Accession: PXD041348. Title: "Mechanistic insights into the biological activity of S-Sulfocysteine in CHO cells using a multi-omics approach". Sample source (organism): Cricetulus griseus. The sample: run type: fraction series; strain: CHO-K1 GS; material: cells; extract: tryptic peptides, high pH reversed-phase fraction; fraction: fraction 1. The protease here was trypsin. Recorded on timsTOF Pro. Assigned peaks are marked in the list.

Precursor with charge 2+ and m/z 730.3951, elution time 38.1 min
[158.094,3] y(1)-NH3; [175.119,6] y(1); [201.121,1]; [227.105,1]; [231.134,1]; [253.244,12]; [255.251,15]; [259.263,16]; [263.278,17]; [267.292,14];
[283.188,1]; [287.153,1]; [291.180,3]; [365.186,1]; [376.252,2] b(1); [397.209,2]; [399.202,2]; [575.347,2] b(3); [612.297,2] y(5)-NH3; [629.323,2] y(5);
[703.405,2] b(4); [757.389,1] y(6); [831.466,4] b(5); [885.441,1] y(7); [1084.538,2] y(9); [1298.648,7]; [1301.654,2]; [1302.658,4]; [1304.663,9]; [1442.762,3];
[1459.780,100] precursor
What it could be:
1) (+304.21)-AAQQQPEEVR 90%
Chemical formula: C55[13C]7H103N17[15N]2O21
Monoisotopic mass: 1458.7751 Da
Share of listed intensity explained: 53%
Backbone bonds with an ion: 5 of 9
Order taken from the database: A2-Q3, P6-V9